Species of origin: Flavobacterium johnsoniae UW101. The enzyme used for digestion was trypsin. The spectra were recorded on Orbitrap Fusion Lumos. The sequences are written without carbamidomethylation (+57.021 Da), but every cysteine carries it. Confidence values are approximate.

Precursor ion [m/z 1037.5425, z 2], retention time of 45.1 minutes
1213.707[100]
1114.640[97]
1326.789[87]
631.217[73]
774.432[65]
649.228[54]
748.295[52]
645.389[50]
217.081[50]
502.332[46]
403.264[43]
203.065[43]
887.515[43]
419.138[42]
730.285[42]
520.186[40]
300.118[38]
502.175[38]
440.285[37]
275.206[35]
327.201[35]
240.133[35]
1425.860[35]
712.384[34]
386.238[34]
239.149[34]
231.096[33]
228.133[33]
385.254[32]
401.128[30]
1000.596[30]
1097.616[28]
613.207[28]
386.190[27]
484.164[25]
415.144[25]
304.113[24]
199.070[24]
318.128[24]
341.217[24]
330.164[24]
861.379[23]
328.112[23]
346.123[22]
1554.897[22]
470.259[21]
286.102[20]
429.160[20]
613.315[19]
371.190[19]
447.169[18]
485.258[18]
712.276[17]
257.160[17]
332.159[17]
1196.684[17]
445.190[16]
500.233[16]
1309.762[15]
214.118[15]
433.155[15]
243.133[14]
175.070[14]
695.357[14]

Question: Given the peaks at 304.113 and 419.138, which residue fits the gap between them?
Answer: A difference of 115.025 is observed; it matches aspartate (D), residue mass 115.027.

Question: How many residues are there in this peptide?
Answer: The peptide has 18 residues.

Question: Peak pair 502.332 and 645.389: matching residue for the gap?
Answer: The separation is 143.057, consistent with glutamate (E) with methylation at residue mass 143.058.

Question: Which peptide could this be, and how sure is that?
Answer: SDTDTEVLVNLIEE[+14.0157]VQKK
Estimated confidence: high
Also possible: none

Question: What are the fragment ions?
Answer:
175.070: a2
199.070: int(DT-H2O)
203.065: b2
214.118: int(VN)
217.081: int(DT)
228.133: int(NL)
231.096: int(TE)
243.133: int(IE)
257.160: int(QK)
275.206: y2
286.102: b3-H2O
300.118: int(TDT-H2O)
304.113: b3
318.128: int(TDT)
327.201: int(LVN)
328.112: int(DTE-H2O)
330.164: int(TEV)
341.217: int(NLI)
346.123: int(DTE)
371.190: int(E[+14.0157]VQ)
385.254: y3-H2O
386.190: int(IEE[+14.0157])
386.238: y3-NH3
401.128: b4-H2O
403.264: y3
419.138: b4
433.155: int(DTDT)
440.285: int(LVNL)
445.190: int(DTEV)
447.169: int(TDTE)
470.259: int(NLIE)
485.258: int(IEE[+14.0157]V)
500.233: int(EE[+14.0157]VQ)
502.175: b5-H2O
502.332: y4
520.186: b5
631.217: b6-H2O
645.389: y5
649.228: b6
730.285: b7-H2O
748.295: b7
774.432: y6
861.379: b8
887.515: y7
1000.596: y8
1097.616: y9-NH3
1114.640: y9
1196.684: y10-NH3
1213.707: y10
1309.762: y11-NH3
1326.789: y11
1425.860: y12
1554.897: y13

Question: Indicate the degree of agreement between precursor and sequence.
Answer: Theory gives m/z 1037.5493; the error is then -6.6 ppm.

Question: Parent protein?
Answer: Glutamine--fructose-6-phosphate aminotransferase [isomerizing] (glmS, A5FLQ7), residues 124 to 141.